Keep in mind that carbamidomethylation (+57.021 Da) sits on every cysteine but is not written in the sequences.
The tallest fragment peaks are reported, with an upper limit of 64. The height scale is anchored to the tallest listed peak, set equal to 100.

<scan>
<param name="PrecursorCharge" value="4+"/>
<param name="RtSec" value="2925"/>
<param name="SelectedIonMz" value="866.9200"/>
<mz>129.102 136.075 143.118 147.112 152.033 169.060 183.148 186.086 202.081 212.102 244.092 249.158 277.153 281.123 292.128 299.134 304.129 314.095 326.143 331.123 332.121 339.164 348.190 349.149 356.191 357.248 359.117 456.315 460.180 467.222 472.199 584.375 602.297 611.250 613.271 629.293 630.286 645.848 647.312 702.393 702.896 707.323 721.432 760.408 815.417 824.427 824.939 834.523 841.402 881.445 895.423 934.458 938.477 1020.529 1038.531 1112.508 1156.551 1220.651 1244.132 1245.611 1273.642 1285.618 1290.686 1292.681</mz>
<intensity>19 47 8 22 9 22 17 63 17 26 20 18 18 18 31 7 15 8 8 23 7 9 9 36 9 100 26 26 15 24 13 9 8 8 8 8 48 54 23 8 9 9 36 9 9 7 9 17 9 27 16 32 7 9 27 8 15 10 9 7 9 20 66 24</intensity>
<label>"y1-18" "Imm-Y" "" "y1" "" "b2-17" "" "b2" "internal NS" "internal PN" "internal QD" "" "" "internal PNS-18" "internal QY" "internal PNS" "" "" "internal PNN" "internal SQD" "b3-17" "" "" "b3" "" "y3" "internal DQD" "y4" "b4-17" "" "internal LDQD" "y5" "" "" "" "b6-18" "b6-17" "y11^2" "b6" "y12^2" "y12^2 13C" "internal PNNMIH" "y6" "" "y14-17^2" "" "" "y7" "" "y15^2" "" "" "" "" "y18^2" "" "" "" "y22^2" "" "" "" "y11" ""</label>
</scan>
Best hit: GQYQGLSQDPNSLSNLDQDLPNNMIHQVPIK picked at isotope +1, probability 0.45; alternatively GQYQGLSQ(deam)DPNSLSNLDQDLPNNMIHQVPIK, probability 0.30; alternatively GQYQGLSQDPN(deam)SLSNLDQDLPNNMIHQVPIK, probability 0.10
From protein: UDP-glucose:glycoprotein glucosyltransferase 1 (UGGT1, Q9NYU2)
Protein's organism: Homo sapiens
Precursor neutral mass: 3463.651 Da (M+1 peak)

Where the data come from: Species: Homo sapiens. enzyme=trypsin. For these spectra the fragmentation method was HCD.